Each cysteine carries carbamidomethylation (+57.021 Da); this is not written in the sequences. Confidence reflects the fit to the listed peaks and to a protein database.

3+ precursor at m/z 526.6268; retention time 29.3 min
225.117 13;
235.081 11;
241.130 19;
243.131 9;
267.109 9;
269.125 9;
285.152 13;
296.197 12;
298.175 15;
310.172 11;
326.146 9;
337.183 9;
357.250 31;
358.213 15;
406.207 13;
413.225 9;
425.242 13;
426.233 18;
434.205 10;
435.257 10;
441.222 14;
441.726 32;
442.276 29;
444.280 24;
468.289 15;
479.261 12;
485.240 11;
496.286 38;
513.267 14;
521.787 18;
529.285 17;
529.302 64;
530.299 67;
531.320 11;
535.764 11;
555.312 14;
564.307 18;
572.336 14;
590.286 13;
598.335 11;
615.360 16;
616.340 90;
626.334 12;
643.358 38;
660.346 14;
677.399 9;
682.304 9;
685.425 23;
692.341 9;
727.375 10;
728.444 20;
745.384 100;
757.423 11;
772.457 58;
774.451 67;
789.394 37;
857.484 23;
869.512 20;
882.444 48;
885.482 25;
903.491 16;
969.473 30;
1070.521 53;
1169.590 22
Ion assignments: PVV internal 296.197, TSH internal 326.146, y8(2+) 441.726, y4 442.276, y9(2+) 485.240, y10(2+) 535.764, y6-H2O 598.335, y6 616.340, y7-H2O 727.375, y7 745.384, y8 882.444, y9 969.473, y10 1070.521, y11 1169.590
Suggested sequence: LPVVVTSHESSPVAR
Estimated confidence: 99%
Molecular formula: C69H116N20O22
Calculated mass: 1576.8573 Da
Share of listed intensity explained: 32%
Cleavages seen: 7 of 14
Measured neutral mass: 1576.859 Da
Order not fixed by the main ion series: L1-V4, P12-R15

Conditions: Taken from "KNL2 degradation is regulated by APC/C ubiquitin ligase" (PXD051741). Taxonomy: Arabidopsis thaliana. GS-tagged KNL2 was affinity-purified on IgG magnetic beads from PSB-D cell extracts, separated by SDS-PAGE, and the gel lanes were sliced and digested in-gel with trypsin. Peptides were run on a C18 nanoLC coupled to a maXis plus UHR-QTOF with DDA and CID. Sample details: extract: IgG bead affinity purification, in-gel tryptic digest. Proteolysis was carried out with trypsin. MS/MS acquired on maXis.